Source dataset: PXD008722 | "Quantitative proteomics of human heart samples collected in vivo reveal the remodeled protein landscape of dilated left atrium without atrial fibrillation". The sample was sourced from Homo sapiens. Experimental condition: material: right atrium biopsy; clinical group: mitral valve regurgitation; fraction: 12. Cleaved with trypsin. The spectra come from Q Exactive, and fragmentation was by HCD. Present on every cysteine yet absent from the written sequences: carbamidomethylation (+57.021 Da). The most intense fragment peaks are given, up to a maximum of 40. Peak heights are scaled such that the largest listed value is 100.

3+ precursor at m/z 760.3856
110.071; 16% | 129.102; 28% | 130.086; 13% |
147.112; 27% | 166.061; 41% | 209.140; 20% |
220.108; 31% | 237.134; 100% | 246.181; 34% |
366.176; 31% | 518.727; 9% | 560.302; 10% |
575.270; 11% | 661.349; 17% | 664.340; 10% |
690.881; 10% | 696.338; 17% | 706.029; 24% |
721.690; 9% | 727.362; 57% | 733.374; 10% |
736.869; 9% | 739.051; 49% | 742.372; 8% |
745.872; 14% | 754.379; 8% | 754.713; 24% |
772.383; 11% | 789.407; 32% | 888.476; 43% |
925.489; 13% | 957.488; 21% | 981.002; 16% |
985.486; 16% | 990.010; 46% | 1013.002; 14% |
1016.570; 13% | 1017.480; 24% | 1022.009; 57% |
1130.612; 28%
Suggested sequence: VHEM(ox)EKEHLNKVQTANEVK - 99%
Mods: oxidation on M4 | Calculated mass: 2278.1376 Da | Share of listed intensity explained: 83% | Cleavages seen: 13 of 18 | Species: Homo sapiens | Observed mass: 2278.135 Da
Fragment ions:
110.071; 16% "immonium H" | 129.102; 28% "y1-H2O" | 130.086; 13% "y1-NH3" |
147.112; 27% "y1" | 166.061; 41% "unassigned" | 209.140; 20% "a2" |
220.108; 31% "unassigned" | 237.134; 100% "b2" | 246.181; 34% "y2" |
366.176; 31% "b3" | 518.727; 9% "b8++" | 560.302; 10% "y5" |
575.270; 11% "b9++" | 661.349; 17% "y6" | 664.340; 10% "unassigned" |
690.881; 10% "y12++" | 696.338; 17% "b11++" | 706.029; 24% "unassigned" |
721.690; 9% "unassigned" | 727.362; 57% "y18+++" | 733.374; 10% "unassigned" |
736.869; 9% "b12-H2O++" | 739.051; 49% "precursor-CH4SO+++" | 742.372; 8% "unassigned" |
745.872; 14% "b12++" | 754.379; 8% "precursor-H2O+++" | 754.713; 24% "precursor-NH3+++" |
772.383; 11% "y7-NH3" | 789.407; 32% "y7" | 888.476; 43% "y8" |
925.489; 13% "y16-CH4SO++" | 957.488; 21% "y16++" | 981.002; 16% "unassigned" |
985.486; 16% "unassigned" | 990.010; 46% "y17-CH4SO++" | 1013.002; 14% "y17-H2O++" |
1016.570; 13% "y9" | 1017.480; 24% "b17++" | 1022.009; 57% "y17++" |
1130.612; 28% "y10"